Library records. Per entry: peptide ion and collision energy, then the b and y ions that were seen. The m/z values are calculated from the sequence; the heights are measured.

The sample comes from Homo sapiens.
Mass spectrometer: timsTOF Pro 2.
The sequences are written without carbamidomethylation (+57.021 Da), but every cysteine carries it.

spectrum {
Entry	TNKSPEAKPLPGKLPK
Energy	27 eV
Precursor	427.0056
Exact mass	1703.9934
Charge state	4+
[244.166,841] y2
[357.250,800] y3
[376.755,529] y7++
[431.225,850] b4
[485.345,253] y4
[524.847,999] y10++
[528.278,294] b5
[533.798,407] b10++
[542.366,560] y5
[639.419,646] y6
[681.411,357] y13++
[728.357,154] b7
[752.503,547] y7
[849.556,488] y8
[856.452,217] b8
[1048.688,226] y10
}

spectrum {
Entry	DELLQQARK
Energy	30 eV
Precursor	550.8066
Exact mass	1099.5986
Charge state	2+
[303.214,791] y2
[358.161,583] b3
[374.251,999] y3
[502.310,874] y4
[630.368,616] y5
[743.452,807] y6
[856.536,283] y7
}

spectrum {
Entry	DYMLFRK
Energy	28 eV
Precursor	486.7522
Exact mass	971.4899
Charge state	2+
[279.098,323] b2
[303.214,187] y2
[410.138,321] b3
[450.282,319] y3
[563.366,558] y4
[694.407,999] y5
[826.392,155] b6
[857.470,202] y6
}

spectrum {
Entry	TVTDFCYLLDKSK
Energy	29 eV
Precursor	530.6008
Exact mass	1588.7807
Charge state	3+
[362.240,571] y3
[477.267,539] y4
[587.302,363] y9++
[590.351,675] y5
[644.816,590] y10++
[695.340,999] y11++
[703.435,934] y6
[866.498,383] y7
[1026.529,539] y8
[1173.597,305] y9
}